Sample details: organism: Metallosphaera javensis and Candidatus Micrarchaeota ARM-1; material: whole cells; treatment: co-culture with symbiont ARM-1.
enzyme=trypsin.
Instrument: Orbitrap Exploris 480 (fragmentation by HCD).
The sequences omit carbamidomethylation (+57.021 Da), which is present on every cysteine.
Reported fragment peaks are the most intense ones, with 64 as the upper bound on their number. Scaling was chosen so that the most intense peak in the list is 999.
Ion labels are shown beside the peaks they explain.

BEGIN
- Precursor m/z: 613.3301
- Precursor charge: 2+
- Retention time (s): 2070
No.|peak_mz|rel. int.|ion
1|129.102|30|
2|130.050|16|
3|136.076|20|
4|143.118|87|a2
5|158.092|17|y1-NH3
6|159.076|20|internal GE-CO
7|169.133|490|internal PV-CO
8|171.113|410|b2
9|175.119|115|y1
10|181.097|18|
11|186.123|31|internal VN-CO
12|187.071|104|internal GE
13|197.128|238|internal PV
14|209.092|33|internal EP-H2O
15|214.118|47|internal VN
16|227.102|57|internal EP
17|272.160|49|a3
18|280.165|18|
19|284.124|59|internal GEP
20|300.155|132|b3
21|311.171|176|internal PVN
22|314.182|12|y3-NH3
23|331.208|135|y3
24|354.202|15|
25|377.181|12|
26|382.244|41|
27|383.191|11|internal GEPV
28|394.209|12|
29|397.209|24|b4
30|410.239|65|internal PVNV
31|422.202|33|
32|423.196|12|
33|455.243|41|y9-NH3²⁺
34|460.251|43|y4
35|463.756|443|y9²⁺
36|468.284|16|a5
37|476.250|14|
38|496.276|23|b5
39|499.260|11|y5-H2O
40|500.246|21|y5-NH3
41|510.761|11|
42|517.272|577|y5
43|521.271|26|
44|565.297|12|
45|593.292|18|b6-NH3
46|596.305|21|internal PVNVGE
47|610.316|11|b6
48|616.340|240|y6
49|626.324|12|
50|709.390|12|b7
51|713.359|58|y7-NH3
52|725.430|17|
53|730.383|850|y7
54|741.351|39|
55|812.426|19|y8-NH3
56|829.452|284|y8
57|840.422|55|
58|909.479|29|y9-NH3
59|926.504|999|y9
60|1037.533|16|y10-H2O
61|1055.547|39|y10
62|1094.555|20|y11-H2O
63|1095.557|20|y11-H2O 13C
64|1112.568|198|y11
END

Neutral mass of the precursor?
1224.646 Da, i.e. (m/z − 1.00728) × 2.

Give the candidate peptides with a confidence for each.
LGEPVNVGEGVR
Reliability: 99%

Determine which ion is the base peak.
The identity of the m/z 926.504 peak is y9: the last 9 residues (PVNVGEGVR), charge 1+.

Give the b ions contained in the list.
b2, b3, b4, b5, b6 and b7.

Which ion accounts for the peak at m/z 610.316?
Ion: b6. m/z: 610.316. Corresponds to the first 6 residues (LGEPVN), charge 1+.